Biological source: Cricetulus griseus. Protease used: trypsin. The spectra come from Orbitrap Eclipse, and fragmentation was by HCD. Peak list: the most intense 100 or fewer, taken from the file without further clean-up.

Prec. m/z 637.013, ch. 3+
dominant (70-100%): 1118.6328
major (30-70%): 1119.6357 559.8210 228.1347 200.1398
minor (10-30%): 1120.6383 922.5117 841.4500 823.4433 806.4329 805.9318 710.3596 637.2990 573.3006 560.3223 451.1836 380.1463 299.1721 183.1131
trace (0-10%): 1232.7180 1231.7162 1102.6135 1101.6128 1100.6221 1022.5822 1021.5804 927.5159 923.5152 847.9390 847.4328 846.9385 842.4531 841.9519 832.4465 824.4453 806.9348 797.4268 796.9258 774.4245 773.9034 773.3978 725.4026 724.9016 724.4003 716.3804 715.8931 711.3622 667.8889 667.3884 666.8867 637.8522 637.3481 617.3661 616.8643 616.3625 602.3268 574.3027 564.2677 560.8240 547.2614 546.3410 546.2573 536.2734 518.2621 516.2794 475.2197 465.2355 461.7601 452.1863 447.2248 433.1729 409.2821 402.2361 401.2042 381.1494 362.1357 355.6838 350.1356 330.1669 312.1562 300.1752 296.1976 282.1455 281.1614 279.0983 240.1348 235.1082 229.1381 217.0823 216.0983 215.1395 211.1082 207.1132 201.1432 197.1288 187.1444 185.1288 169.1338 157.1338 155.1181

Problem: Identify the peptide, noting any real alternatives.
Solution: NLAYDTLPVVIHGNGPTK
Confidence: 99%

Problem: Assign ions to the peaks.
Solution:
mz,ion
157.1338,internal-LA-CO
169.1338,internal-PV-CO
185.1288,internal-LA
187.1444,internal-TL-CO
197.1288,internal-PV
200.1398,a2
201.1432,a2 iso1
207.1132,internal-AY-CO
211.1082,b2-NH3
215.1395,internal-TL
217.0823,internal-DT
228.1347,b2
229.1381,b2 iso1
235.1082,internal-AY
279.0983,internal-YD
281.1614,b3-H2O
282.1455,b3-NH3
296.1976,internal-PVV
299.1721,b3
300.1752,b3 iso1
312.1562,internal-DTL-H2O
330.1669,internal-DTL
350.1356,internal-AYD
355.6838,y7^2
362.1357,internal-YDT-H2O
380.1463,internal-YDT
381.1494,internal-YDT iso1
402.2361,y4
409.2821,internal-LPVV
451.1836,internal-AYDT
452.1863,internal-AYDT iso1
461.7601,y9^2
516.2794,y5
546.3410,internal-PVVIH
559.8210,y11^2
560.3223,y11^2 iso1
560.8240,y11^2 iso2
573.3006,y6
574.3027,y6 iso1
616.3625,y12^2
616.8643,y12^2 iso1
617.3661,y12^2 iso2
666.8867,y13^2
667.3884,y13^2 iso1
667.8889,y13^2 iso2
710.3596,y7
711.3622,y7 iso1
715.8931,y14-NH3^2
724.4003,y14^2
724.9016,y14^2 iso1
725.4026,y14^2 iso2
773.9034,b15-H2O^2
796.9258,y15-H2O^2
797.4268,y15-H2O^2 iso1
805.9318,y15^2
806.4329,y15^2 iso1
806.9348,y15^2 iso2
823.4433,y8
824.4453,y8 iso1
832.4465,y16-H2O^2
841.4500,y16^2
841.9519,y16^2 iso1
842.4531,y16^2 iso2
922.5117,y9
923.5152,y9 iso1
1021.5804,y10
1022.5822,y10 iso1
1100.6221,y11-H2O
1101.6128,y11-NH3
1102.6135,y11-NH3 iso1
1118.6328,y11
1119.6357,y11 iso1
1120.6383,y11 iso2
1231.7162,y12
1232.7180,y12 iso1